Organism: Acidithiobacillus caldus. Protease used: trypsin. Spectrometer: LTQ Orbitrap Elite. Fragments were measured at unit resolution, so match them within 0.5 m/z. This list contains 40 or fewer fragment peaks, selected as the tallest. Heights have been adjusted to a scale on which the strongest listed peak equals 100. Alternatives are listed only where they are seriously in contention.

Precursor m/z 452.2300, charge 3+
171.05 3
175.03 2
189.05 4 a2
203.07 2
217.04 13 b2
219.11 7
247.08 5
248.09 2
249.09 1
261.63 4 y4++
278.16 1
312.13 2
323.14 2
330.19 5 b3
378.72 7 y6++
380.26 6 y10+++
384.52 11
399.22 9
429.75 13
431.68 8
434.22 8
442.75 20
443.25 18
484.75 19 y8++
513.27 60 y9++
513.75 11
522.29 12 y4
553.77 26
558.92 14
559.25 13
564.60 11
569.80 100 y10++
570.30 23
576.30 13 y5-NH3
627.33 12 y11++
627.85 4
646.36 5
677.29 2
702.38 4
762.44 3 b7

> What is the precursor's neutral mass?
The neutral mass is 1353.668 Da, from (m/z − 1.00728) × 3.

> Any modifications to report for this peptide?
No, none to report.

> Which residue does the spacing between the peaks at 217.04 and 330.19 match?
The difference is 113.15, which corresponds to leucine or isoleucine (L/I), residue mass 113.08.

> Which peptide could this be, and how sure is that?
TDLGPDYAPLHR
Conf.: 99%

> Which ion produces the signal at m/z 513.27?
The peak at m/z 513.27 comes from y9++, that is, the last 9 residues (GPDYAPLHR), charge 2+.

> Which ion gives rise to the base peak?
That peak, m/z 569.80, is y10++: the last 10 residues (LGPDYAPLHR), charge 2+.